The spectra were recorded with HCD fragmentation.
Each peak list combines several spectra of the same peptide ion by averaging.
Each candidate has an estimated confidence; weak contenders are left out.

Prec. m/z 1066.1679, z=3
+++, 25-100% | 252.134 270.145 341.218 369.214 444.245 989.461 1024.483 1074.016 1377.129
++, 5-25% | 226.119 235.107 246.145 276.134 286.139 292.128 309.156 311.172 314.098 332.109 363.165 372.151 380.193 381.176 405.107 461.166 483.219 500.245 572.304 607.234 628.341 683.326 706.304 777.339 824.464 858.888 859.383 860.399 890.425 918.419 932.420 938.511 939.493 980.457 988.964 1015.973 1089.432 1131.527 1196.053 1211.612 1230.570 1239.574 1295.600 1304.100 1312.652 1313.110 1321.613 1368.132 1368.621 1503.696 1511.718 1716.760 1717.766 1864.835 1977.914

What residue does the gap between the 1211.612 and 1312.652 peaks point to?
The spacing comes out at 101.040. That corresponds to threonine (T), residue mass 101.048.

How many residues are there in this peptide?
Number of residues: 29.

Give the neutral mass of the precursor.
3195.482 Da, found by subtracting 1.00728 from the m/z and multiplying the difference by 3.

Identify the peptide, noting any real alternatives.
AADNKKPVNSWTC[+57.0215]EDFLAVDESFQPTAVG (confidence 0.99)

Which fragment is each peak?
mz,ion
226.119,internal-QP
235.107,internal-SF
246.145,y3
252.134,internal-PTA-18
270.145,internal-PTA
276.134,internal-FQ
286.139,internal-AVD
311.172,internal-PVN
314.098,internal-DES-18
332.109,internal-DES
363.165,internal-SFQ
369.214,internal-PTAV
372.151,b4
405.107,internal-C[+57.0215]ED
444.245,y5
483.219,b5-17
500.245,b5
572.304,y6
628.341,b6
824.464,b8
858.888,b15(2+)
859.383,b15(2+) isotope
918.419,y9-17
932.420,b16(2+)
938.511,b9
980.457,b17-17(2+)
988.964,b17(2+)
989.461,b17(2+) isotope
1015.973,b18-17(2+)
1024.483,b18(2+)
1074.016,b19(2+)
1131.527,b20(2+)
1196.053,b21(2+)
1211.612,b11
1230.570,b22-18(2+)
1239.574,b22(2+)
1304.100,b23-18(2+)
1312.652,b12
1313.110,b23(2+)
1368.132,b24-18(2+)
1368.621,b24-17(2+)
1377.129,b24(2+)
1716.760,b15
1717.766,b15 isotope

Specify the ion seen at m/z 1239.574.
m/z 1239.574 is identified as b22(2+), representing the first 22 residues (AADNKKPVNSWTCEDFLAVDES), charge 2+.

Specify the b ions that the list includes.
b4, b5, b6, b8, b9, b11, b12, b15, b16, b17, b18, b19, b20, b21, b22, b23 and b24.

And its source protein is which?
Acid stress chaperone HdeA (hdeA, P0AES9), residues 27 to 55.